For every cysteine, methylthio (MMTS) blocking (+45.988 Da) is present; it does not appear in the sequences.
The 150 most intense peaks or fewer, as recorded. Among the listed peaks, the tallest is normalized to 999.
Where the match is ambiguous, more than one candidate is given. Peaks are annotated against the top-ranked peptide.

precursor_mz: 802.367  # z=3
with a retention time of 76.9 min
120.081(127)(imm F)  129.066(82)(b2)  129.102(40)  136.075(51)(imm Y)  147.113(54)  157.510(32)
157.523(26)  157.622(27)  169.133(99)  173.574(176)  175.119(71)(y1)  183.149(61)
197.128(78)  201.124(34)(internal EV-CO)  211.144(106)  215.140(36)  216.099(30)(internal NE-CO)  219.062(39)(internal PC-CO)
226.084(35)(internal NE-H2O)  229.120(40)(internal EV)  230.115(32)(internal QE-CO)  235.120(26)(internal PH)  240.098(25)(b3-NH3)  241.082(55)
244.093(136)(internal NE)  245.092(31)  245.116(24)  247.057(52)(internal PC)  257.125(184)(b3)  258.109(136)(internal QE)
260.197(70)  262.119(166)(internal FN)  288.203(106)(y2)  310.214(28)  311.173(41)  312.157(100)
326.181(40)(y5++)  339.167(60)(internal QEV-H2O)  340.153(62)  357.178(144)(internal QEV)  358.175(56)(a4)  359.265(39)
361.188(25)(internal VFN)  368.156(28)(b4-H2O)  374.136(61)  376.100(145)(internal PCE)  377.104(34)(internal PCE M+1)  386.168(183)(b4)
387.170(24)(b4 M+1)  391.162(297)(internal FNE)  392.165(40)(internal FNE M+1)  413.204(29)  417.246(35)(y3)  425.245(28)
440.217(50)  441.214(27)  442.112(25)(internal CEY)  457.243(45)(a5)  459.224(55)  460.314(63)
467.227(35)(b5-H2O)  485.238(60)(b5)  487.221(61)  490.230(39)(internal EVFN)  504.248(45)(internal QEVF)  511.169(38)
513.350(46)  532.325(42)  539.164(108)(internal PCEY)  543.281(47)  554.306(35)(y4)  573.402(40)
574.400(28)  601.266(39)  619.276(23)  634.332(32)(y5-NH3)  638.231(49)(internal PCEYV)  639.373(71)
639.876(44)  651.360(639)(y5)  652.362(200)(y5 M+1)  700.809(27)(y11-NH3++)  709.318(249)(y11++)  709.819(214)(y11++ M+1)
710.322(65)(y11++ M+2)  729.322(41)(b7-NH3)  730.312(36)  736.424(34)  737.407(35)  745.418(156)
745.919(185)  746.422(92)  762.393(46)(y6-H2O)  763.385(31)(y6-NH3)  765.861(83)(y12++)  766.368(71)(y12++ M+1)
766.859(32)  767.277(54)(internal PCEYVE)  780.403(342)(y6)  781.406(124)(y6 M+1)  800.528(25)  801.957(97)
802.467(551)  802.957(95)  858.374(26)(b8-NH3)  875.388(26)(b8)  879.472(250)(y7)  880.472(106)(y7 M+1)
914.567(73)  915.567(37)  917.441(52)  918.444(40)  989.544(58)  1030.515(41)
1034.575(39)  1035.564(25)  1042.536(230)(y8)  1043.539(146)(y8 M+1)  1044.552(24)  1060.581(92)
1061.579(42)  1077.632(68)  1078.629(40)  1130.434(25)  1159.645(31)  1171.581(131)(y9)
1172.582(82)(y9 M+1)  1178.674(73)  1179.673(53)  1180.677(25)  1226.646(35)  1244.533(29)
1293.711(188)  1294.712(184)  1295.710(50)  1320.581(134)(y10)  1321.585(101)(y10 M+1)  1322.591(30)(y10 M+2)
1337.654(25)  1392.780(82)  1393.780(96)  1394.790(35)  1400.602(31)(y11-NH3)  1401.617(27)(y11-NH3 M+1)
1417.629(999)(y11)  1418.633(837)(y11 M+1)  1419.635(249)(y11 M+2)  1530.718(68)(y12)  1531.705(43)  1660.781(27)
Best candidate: GAQEVFNELPCEYVEPHELR - 99%
Chemical formula: C105H157N27O34S2; Calculated mass: 2404.0828 Da; Share of listed intensity explained: 64%; Protein: Alpha-aminoadipic semialdehyde synthase, mitochondrial (Aass, Q99K67); Protein positions: 230-249; Protein's organism: Mus musculus; Order not shown by the fragments: G1-A2, F6-E8
Likely also present: IPVDTYNNILTVLK (2+, m/z 801.96): 147.113 y1 | 211.144 b2 | 260.197 y2 | 310.214 b3 | 359.265 y3 | 460.314 y4 | 573.402 y5 | 800.528 y7 | 914.567 y8 | 917.441 b8 | 1077.632 y9 | 1293.711 y11 | 1392.780 y12

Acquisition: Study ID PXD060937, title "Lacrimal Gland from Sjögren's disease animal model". The sample comes from Mus musculus. Recorded for this sample: material: lacrimal gland; strain: BALB/c; health: healthy control; time: 38 weeks of age; extract: urea lysate, S-Trap tryptic digest. Digested with trypsin. MS2 spectra: HCD, acquired on Orbitrap Fusion ETD.